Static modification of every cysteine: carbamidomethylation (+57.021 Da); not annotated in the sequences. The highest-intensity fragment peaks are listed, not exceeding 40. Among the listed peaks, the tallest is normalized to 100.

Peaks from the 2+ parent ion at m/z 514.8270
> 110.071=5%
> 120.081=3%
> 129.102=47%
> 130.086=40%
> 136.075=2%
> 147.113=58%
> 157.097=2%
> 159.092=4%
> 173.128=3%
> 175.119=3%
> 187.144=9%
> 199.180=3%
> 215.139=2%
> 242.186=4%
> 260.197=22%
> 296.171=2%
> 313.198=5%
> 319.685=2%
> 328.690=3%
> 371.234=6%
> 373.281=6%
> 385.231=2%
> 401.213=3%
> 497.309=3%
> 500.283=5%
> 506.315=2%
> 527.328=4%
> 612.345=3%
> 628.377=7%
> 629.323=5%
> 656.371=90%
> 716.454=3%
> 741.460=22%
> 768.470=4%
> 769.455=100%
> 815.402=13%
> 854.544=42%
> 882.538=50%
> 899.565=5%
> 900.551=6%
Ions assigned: y_1 +K 147.113; y_2 +L 260.197; y_3 +L 373.281; y_6 +LTE 716.454; b_2 +GV 157.097; b_3 +R 313.198; b_5 +LT 527.328; b_6 +E 656.371; b_6(2+) 328.690; b_7 +L 769.455; b_7(2+) 385.231; b_8 +L 882.538; y_1-NH3 130.086; y_2-H2O 242.186; y_7-H2O 854.544; b_3-NH3 296.171; b_6-H2O(2+) 319.685; a_2 129.102; a_6 628.377; a_7 741.460; p-NH3(2+) 506.315; internal LT-CO 187.144; internal LT 215.139; internal RLTE 500.283
Putative peptide: GVRLTELLK, 0.99
Modifications: none
Elemental formula: C46H85N13O13
Calculated monoisotopic mass: 1027.6390 Da
Precursor mass error: +0.5 ppm
Organism: Homo sapiens
Neutral mass: 1027.639 Da

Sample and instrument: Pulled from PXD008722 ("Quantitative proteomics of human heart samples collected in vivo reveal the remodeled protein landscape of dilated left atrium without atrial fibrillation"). Organism(s): Homo sapiens. Recorded for this sample: material: right atrium biopsy; clinical group: mitral valve regurgitation; fraction: 5. The proteins were cleaved with trypsin. Setup: Q Exactive, HCD.